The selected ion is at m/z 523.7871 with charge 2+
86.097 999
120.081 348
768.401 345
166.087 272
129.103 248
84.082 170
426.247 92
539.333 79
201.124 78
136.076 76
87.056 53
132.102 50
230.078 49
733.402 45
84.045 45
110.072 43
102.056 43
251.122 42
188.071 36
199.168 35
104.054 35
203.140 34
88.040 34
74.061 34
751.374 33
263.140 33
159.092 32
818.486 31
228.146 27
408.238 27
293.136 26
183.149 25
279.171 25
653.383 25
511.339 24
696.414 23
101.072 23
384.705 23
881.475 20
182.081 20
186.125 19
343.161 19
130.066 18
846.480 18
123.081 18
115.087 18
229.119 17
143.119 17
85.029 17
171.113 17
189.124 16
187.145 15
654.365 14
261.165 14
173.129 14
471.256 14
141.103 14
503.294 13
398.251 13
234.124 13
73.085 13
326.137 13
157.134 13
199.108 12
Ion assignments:
- 166.087: y1 +F
- 279.171: y2 +L
- 228.146: b2 +RA
- 426.247: b4 +PT
- 539.333: b5 +L
- 768.401: b7 +ND
- 384.705: b7++
- 408.238: b4-H2O
- 261.165: b5-H2O++
- 751.374: b7-NH3
- 398.251: a4
- 511.339: a5
- 171.113: int. PT-CO
- 199.108: int. PT
- 201.124: int. DL-CO
- 229.119: int. DL
- 230.078: int. ND
- 343.161: int. LND
- 74.061: immonium T
- 86.097: immonium L/I
- 87.056: immonium N
- 88.040: immonium D
- 120.081: immonium F
Proposed sequence: RAPTLNDLF (99%)
Modifications: none
Formula: C47H75N13O14
Bonds covered: 5 of 8
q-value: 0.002
Source protein: Putative Vitamin B12 transporter BtuB (NITMOv2_1830, A0A0K2GBC1)
Location: 457-465
Measured neutral mass: 1045.560 Da
Residues whose order the peaks leave open: R1-A2, P3-T4, N6-D7

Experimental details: The biological source of the sample is Nitrospira moscoviensis. The sample: strain: M-1; genome: NZ_CP011801.1; material: cells; medium: NOB mineral salts medium with nitrite; setting: membrane bioreactor, steady state; extract: membrane protein fraction (DDM solubilised). Digestion protease: chymotrypsin. Data acquired on Q Exactive.